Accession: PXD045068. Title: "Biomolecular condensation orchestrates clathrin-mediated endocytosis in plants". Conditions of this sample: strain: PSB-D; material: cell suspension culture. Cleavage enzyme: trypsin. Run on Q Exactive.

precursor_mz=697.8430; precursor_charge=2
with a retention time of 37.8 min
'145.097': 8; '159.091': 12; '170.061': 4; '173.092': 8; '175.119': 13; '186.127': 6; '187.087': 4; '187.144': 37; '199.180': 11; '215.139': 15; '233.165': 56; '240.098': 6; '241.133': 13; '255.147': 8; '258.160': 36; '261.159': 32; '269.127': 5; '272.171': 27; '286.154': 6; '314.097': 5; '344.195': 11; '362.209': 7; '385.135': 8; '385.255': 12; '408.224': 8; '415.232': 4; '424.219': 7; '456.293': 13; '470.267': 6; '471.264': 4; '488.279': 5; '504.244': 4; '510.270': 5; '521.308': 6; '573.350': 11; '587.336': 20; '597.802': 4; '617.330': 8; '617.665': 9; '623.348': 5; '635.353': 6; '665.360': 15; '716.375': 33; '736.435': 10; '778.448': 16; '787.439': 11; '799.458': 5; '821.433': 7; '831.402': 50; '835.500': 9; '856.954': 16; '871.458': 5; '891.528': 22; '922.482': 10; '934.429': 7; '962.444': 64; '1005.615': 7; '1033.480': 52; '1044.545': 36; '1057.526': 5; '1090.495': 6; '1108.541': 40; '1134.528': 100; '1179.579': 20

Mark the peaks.
- 175.119: y1
- 272.171: y2
- 385.255: y3
- 456.293: y4
- 587.336: y5
- 716.375: y6
- 831.402: y7
- 962.444: y8
- 1033.480: y9
- 1134.528: y10
- 261.159: b2
- 362.209: b3
- 255.147: y2-NH3
- 344.195: b3-H2O
- 415.232: b4-H2O
- 233.165: a2
- 145.097: int(TA-CO)
- 173.092: int(TA)
- 187.144: int(LT-CO)
- 215.139: int(LT)

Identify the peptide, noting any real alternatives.
1) FLTAMDEMALPR, high